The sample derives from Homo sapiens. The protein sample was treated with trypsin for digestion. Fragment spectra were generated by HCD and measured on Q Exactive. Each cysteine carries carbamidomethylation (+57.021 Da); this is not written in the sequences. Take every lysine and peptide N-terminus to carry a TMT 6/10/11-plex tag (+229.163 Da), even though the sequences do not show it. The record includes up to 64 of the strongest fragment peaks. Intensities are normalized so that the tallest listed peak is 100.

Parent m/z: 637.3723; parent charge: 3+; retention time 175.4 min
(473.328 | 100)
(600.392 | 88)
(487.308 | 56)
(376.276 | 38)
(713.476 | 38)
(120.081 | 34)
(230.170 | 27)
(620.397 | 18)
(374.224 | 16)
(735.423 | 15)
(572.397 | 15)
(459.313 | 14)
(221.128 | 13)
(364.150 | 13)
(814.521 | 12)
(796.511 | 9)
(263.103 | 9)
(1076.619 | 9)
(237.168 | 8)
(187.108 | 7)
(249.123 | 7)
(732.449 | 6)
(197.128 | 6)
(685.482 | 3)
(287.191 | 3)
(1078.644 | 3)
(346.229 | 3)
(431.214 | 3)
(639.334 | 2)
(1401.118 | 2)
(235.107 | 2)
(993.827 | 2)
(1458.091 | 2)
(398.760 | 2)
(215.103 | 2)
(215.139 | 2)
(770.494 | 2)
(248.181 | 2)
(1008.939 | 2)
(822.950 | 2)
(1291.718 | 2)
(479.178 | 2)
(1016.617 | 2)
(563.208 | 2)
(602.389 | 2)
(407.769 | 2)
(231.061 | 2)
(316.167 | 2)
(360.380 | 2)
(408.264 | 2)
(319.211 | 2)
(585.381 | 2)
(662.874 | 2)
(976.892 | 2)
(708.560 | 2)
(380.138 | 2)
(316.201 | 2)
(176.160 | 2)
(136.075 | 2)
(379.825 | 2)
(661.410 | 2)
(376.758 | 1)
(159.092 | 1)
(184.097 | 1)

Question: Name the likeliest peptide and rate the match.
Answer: GSLIITFDVDFPK
ID confidence: firm, 99%

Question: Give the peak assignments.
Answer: y1 = 376.28, y2 = 473.33, y2^2+ = 237.17, y3 = 620.40, y4 = 735.42, b1 = 287.19, b2 = 374.22, b3 = 487.31, b4 = 600.39, b5 = 713.48, b6 = 814.52, b8 = 1076.62, y3-H2O = 602.39, b6-H2O = 796.51, a2 = 346.23, a3 = 459.31, a4 = 572.40, a5 = 685.48, internal DV-CO = 187.11, internal IT-H2O = 197.13, internal DV = 215.10, internal IT = 215.14, internal TF-CO = 221.13, internal FD-CO = 235.11, internal TF = 249.12, internal FD = 263.10, internal TFD = 364.15, F immonium = 120.08, tag ion = 230.17

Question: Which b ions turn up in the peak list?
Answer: b1, b2, b3, b4, b5, b6 and b8.

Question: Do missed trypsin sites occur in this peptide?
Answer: None present.